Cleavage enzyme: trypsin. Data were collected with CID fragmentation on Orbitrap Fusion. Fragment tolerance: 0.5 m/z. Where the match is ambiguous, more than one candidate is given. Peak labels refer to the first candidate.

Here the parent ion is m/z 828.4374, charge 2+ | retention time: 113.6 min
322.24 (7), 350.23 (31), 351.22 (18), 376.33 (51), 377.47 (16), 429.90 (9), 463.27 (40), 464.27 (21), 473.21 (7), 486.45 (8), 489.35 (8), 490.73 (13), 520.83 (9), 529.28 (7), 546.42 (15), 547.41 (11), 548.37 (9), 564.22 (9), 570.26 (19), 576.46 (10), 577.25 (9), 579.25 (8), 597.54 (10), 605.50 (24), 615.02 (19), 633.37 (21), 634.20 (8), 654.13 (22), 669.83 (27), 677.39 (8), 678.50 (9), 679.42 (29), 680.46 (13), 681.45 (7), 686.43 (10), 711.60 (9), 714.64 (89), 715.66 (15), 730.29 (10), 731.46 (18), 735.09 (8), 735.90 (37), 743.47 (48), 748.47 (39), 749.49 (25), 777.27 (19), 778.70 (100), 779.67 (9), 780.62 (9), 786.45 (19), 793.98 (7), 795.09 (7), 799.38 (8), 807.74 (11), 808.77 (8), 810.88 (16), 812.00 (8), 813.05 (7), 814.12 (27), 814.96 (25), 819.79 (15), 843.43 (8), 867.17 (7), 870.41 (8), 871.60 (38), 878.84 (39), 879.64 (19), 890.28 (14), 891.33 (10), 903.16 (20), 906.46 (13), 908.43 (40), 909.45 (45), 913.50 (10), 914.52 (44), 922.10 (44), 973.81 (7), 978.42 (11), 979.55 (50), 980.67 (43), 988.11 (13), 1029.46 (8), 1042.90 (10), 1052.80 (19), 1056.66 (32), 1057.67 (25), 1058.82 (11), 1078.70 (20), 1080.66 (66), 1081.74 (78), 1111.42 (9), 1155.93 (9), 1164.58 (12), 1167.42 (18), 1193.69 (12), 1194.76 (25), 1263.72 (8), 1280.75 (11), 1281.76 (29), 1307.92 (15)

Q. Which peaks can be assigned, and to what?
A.
1080.66  y8
376.33  y1
979.55  y7
908.43  y6 or b7
463.27  b3
748.47  y5 or b6
350.23  b2
654.13  y10^2+
633.37  y4
731.46  y5-NH3
377.47  y1 13C
546.42  y3
1193.69  y9
1280.75  b11
597.54  y9^2+
576.46  b4
634.20  y4 13C
677.39  b5
489.35  y2
322.24  a2

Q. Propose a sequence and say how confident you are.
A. YWLITAC[Carbamidomethyl]DSGIK[TMT6plex]
Confidence: almost certain
Runners-up: none

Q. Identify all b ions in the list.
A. b2, b3, b4, b5 and b11.

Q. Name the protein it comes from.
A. Guanine nucleotide-binding protein (PAPYR_234, A0ABQ8UVT2), residues 250 to 261.

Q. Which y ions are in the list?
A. y1, y2, y3, y4, y7, y8, y9 and y10.